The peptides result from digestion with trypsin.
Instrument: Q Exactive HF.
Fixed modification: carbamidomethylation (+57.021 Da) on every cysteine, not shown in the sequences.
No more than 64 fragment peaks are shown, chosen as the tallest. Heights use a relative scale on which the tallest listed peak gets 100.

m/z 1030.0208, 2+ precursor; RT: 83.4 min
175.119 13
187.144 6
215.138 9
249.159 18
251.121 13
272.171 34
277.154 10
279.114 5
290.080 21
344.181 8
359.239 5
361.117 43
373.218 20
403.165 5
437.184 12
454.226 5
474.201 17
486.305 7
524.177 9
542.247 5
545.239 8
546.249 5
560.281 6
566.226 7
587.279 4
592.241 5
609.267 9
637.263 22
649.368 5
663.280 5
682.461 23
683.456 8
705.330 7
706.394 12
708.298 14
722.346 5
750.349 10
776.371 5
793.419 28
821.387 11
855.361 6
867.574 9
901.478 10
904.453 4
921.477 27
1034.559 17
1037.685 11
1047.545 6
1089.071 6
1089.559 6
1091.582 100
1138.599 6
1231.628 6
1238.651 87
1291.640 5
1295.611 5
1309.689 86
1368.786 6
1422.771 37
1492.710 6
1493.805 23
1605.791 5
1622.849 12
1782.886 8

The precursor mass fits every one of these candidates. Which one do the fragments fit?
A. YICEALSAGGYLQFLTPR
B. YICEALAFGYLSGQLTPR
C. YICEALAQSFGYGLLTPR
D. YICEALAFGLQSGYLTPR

D, which is YICEALAFGLQSGYLTPR. Series b and y, matched ions: 14 for A, 18 for B, 16 for C and 22 for D.

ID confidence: 0.99
Peak identities:
y1	175.12
internal LT-CO	187.14
internal LT	215.14
a2	249.16
y2	272.17
b2	277.15
internal CE	290.08
internal CEA	361.12
y3	373.22
internal ICE	403.17
b3	437.18
internal ICEA	474.20
y4	486.31
b4	566.23
a5	609.27
b5	637.26
y5	649.37
y6	706.39
b6	750.35
y7	793.42
b7	821.39
y8-NH3	904.45
y8	921.48
y9	1034.56
y10	1091.58
y11	1238.65
y12	1309.69
y13	1422.77
y14	1493.81
y15	1622.85
y16	1782.89